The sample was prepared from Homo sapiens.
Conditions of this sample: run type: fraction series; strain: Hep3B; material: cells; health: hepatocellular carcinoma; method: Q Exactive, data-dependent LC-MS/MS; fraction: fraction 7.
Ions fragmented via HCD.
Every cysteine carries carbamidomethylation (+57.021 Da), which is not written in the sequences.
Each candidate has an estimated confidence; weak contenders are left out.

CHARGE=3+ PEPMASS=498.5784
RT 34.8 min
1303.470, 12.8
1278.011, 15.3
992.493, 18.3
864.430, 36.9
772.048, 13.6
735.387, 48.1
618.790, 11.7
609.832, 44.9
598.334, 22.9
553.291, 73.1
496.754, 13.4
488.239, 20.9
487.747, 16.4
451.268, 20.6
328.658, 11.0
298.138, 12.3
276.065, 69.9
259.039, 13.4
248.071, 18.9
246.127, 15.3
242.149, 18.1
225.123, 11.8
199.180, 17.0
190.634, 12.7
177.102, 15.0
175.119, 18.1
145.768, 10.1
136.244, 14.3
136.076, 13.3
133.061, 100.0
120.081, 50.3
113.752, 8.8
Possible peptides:
1. DCLLQEHFYLR (confidence 99%)
Matched intensity: 63%
Neutral mass: 1492.713 Da
Ion assignments: 553.291 y8++, 276.065 b2+, 120.081 Imm-F, 735.387 y5+, 609.832 y9++, 864.430 y6+, 598.334 y4+, 488.239 y7-NH3++, 451.268 y3+, 248.071 a2+, 992.493 y7+, 242.149 internal LQ, 175.119 y1+, 487.747 y7-H2O++, 496.754 y7++, 136.076 Imm-Y